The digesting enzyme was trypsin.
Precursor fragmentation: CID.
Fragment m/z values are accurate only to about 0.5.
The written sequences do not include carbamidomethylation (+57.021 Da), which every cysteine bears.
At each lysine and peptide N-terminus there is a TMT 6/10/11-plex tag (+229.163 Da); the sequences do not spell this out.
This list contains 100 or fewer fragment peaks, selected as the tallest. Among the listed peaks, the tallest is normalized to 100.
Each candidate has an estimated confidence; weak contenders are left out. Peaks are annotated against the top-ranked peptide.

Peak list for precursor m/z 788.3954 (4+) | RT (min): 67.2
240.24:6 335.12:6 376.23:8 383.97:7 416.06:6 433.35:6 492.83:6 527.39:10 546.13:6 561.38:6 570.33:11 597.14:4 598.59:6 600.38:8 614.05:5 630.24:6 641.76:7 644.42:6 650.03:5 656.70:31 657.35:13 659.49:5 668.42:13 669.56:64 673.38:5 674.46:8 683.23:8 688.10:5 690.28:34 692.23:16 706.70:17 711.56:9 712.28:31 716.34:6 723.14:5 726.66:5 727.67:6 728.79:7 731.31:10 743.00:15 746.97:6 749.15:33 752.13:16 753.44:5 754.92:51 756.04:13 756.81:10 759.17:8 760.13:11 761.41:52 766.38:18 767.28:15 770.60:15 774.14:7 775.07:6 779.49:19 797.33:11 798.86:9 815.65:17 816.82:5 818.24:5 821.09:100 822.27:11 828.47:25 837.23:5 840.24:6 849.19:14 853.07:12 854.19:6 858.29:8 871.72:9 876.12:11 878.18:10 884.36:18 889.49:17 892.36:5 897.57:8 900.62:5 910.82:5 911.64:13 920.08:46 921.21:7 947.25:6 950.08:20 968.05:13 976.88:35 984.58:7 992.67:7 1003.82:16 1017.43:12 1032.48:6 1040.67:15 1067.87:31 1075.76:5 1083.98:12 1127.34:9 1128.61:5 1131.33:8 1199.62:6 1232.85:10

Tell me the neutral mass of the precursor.
3149.552 Da, found by subtracting 1.00728 from the m/z and multiplying the difference by 4.

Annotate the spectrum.
433.35: y3 +EER, 561.38: y4 +Q, 690.28: y5 +E, 761.41: y6 +A, 889.49: y7 +Q, 1017.43: y8 +Q, 849.19: y13++, 884.36: y14++ +A, 920.08: y15++ +A, 976.88: y16++ +L, 1040.67: y17++ +Q, 1083.98: y18++ +S, 828.47: y21+++ +PMS, 570.33: b3 +ILN, 669.56: b4 +V, 766.38: b5 +P, 897.57: b6 +M, 984.58: b7 +S, 1199.62: b9 +SQ, 1003.82: b16++, 1067.87: b17++ +Q, 673.38: y5-NH3

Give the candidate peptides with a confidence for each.
ILNVPMSSQLAANHWNQQQAEQEER
Confidence in the match: 99%

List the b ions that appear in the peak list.
b3, b4, b5, b6, b7, b9, b16 and b17.

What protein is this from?
Regulator of nonsense transcripts 2 (UPF2, Q9HAU5, Homo sapiens), residues 1185 to 1209; it is shared, with other genes numbering 1.

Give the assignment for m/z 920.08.
m/z 920.08 is labelled y15++, which refers to the last 15 residues (AANHWNQQQAEQEER), charge 2+.